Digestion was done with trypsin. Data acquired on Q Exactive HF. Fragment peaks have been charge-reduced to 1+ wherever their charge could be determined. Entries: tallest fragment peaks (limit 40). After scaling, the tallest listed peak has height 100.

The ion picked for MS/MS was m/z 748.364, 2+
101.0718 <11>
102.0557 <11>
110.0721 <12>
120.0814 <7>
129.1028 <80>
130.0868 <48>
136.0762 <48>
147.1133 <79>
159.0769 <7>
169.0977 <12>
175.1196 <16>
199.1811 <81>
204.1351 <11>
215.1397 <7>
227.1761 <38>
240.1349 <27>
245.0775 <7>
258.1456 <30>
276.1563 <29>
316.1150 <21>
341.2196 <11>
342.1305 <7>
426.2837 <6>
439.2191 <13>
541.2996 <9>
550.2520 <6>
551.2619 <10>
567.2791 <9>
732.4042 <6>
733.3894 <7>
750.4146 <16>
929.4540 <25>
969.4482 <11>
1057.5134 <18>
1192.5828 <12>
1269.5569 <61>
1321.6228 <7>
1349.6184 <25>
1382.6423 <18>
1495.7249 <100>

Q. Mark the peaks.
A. 147.1133 -> y1; 276.1563 -> y2; 439.2191 -> y3; 567.2791 -> y4; 969.4482 -> y7; 1269.5569 -> y9; 1382.6423 -> y10; 227.1761 -> b2; 341.2196 -> b3; 929.4540 -> b7; 1057.5134 -> b8; 1349.6184 -> b10; 129.1028 -> y1-H2O; 130.0868 -> y1-NH3; 258.1456 -> y2-H2O; 550.2520 -> y4-NH3; 199.1811 -> a2; 1321.6228 -> a10; 1495.7249 -> precursor; 101.0718 -> Q immonium; 102.0557 -> E immonium; 136.0762 -> Y immonium

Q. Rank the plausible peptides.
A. {"ILNE(cam)MRDQYEK": "85%"}